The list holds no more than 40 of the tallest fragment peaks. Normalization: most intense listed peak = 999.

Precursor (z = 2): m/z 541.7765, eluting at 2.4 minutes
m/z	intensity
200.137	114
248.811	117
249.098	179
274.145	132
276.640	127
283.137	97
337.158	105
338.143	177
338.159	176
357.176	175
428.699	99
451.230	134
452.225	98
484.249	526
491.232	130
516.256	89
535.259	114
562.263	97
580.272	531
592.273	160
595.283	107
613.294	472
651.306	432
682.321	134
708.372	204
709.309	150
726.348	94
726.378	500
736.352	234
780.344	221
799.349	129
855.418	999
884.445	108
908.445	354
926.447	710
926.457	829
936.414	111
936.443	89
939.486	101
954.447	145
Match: (cam)-VAEIEHAEK - probable
Formula: C46H75N13O17; Calculated monoisotopic mass: 1081.5404 Da; Share of listed intensity explained: 52%; Protein match: T-complex protein 1 subunit beta (Cct2, P80314); Protein positions: 264-272; Taxon: Mus musculus; Neutral mass: 1081.538 Da
Peak identities:
ion	m/z
a2	200.14
int EHA	338.14
b3	357.18
int IEHA	451.23
y4	484.25
y5-H2O	595.28
y5	613.29
y6-H2O	708.37
y6	726.38
b6	736.35
y7	855.42
y8-H2O	908.45
y8	926.46
b8	936.44

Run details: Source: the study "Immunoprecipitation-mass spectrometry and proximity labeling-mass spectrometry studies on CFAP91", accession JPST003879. Organism(s): Mus musculus. Recorded for this sample: method: nanoLC-MS/MS, timsTOF Pro. The proteins underwent trypsin digestion.